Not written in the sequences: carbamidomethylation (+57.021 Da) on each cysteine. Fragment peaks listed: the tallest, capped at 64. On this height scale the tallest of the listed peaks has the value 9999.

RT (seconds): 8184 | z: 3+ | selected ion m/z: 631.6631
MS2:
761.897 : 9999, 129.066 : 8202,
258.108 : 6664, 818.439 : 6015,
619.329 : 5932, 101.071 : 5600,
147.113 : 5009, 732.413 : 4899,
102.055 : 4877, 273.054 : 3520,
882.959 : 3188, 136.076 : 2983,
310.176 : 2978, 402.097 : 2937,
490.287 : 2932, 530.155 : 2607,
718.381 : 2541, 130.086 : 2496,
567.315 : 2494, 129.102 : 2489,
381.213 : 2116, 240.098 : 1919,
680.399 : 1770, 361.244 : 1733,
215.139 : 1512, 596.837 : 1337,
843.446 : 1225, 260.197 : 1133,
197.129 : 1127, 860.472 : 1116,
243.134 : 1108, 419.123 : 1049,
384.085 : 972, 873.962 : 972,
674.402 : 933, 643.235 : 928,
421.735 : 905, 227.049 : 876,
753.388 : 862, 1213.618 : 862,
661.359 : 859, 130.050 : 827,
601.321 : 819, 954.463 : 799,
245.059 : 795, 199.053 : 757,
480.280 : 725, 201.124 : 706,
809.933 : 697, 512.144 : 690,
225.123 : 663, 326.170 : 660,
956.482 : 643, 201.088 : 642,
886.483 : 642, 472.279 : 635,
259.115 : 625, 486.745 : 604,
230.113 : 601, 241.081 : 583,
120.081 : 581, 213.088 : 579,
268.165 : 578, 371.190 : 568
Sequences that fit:
  GAELSNEERNLLSVAYK: high
Formula: C81H133N23O29
Calculated monoisotopic mass: 1891.9640 Da
Share of listed intensity explained: 63%
Precursor neutral mass: 1891.967 Da
Labelled peaks:
101.071	a2
102.055	imm E
129.066	b2
129.102	y1-H2O
130.086	y1-NH3
136.076	imm Y
147.113	y1
201.088	int AE
201.124	int LS
215.139	int EL-CO
225.123	int EL-H2O
230.113	a3
240.098	b3-H2O
243.134	int EL
258.108	b3
310.176	y2
371.190	b4
381.213	y3
480.280	y4
567.315	y5
596.837	y10²⁺
661.359	y11²⁺
680.399	y6
718.381	y12²⁺
753.388	y13-NH3²⁺
761.897	y13²⁺
818.439	y14²⁺
873.962	y15-H2O²⁺
882.959	y15²⁺

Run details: Species: Homo sapiens. Conditions of this sample: material: colorectal tissue, microdissected cells (FFPE); clinical group: adenoma. Acquired with HCD fragmentation.